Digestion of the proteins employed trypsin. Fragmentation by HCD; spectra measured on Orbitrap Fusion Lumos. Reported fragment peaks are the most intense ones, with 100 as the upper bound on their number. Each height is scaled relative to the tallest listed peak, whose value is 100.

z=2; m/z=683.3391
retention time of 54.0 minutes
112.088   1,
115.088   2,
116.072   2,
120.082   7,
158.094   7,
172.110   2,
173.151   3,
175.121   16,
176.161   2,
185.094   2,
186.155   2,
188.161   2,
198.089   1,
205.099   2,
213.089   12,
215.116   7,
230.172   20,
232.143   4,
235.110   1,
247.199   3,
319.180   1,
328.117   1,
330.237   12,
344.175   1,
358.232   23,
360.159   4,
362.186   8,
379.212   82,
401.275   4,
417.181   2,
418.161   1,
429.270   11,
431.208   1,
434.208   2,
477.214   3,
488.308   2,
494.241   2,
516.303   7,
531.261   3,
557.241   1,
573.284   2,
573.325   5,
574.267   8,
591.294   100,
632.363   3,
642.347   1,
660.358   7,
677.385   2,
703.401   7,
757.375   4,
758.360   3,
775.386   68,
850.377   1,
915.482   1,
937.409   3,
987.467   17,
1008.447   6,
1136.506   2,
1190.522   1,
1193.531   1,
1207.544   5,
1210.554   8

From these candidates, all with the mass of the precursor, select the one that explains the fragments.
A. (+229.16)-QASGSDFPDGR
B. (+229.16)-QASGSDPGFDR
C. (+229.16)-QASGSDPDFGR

Answer: C
Looking at matched b and y ions, we get 12 for A, 12 for B and 15 for C.

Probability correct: 0.99
Labelled peaks:
112.09 → R-NH3 immonium
120.08 → F immonium
158.09 → y1-NH3
175.12 → y1
185.09 → int. DP-CO
205.10 → int. FG
213.09 → int. DP
215.12 → y2-NH3
230.17 → intact tag
232.14 → y2
328.12 → int. DPD
330.24 → a1
358.23 → b1
360.16 → int. PDF
362.19 → y3-NH3
379.21 → y3
401.28 → a2
417.18 → y8-NH3²⁺
429.27 → b2
477.21 → y4-NH3
488.31 → a3
494.24 → y4
516.30 → b3
573.28 → y5-H2O
573.33 → b4
574.27 → y5-NH3
591.29 → y5
632.36 → a5
642.35 → b5-H2O
660.36 → b5
757.38 → b6-H2O
758.36 → b6-NH3
775.39 → b6
850.38 → y8
937.41 → y9
987.47 → b8
1008.45 → y10